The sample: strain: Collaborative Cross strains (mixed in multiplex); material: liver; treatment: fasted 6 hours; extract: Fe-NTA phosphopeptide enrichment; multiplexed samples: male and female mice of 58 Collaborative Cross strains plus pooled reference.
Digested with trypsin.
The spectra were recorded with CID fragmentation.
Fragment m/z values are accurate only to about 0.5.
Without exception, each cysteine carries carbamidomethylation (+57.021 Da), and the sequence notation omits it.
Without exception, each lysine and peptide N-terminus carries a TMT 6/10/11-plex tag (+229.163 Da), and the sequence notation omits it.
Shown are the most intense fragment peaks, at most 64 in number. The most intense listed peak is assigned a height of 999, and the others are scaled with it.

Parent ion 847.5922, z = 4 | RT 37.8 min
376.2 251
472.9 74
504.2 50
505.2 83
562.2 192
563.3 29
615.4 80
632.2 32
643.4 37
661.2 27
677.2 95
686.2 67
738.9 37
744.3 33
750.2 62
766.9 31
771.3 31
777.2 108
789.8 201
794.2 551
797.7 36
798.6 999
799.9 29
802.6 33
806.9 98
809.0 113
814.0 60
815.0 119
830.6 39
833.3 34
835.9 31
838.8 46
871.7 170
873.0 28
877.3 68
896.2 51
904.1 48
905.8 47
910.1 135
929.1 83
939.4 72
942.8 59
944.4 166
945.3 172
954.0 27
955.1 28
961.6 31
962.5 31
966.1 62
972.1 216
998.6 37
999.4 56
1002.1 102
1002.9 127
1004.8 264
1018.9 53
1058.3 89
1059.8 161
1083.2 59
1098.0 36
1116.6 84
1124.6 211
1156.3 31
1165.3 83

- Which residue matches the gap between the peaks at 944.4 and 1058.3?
  With a residue mass of 114.0, asparagine (N) matches the gap of 113.9.

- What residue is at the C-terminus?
  K = lysine.

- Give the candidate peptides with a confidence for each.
  GAQEAEENPDADREFDDES[Phospho]S[Phospho]EDGEK
Estimated confidence: almost certain, 99%
Competing matches: -

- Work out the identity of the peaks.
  {"y1": 376.2, "y2": 505.2, "y3": 562.2, "y3 13C": 563.3, "b4": 615.4, "y4": 677.2, "b5": 686.2, "b13^2+": 806.9, "b14^2+": 871.7, "b7": 944.4, "b15^2+": 945.3, "b16^2+": 1002.9, "b8": 1058.3, "b17^2+ or y15^2+": 1059.8, "y17-H3PO4^2+ or y16^2+": 1116.6, "b18^2+": 1124.6, "y17^2+": 1165.3}

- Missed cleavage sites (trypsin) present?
  1 skipped, after R13.